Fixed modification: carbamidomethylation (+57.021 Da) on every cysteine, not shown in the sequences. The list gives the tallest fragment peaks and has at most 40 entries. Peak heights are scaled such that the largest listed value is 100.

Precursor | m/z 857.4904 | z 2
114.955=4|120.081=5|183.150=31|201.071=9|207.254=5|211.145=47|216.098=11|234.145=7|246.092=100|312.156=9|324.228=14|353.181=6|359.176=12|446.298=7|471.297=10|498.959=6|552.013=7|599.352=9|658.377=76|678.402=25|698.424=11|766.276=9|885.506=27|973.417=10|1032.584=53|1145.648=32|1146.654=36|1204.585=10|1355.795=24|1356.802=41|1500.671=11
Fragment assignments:
ion	m/z
y2 +SK	234.15
y4 +VL	446.30
y6 +PD	658.38
y8 +QV	885.51
y12	1355.80
y12^2+	678.40
b2 +MN	246.09
b3 +L	359.18
internal LP-CO	183.15
internal LP	211.15
internal VPD	312.16
internal LPI	324.23
internal PILF	471.30
internal PILFQ	599.35
internal PILFQV	698.42
imm. F	120.08
Proposed sequence: MNLPILFQVPDVLSK [high]
PTMs: none
Calculated mass: 1712.9535 Da
Mass error: +7.4 ppm
Share of listed intensity explained: 62%
Backbone bonds with an ion: 6 of 14
Protein match: Uncharacterized protein C1orf105 (C1orf105, O95561)
Residues: 52-66
Species: Homo sapiens
Order not shown by the fragments: M1-N2, P4-F7, Q8-V9, P10-D11, V12-L13, S14-K15

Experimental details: The sample derives from Homo sapiens. The peptide ions were fragmented by HCD.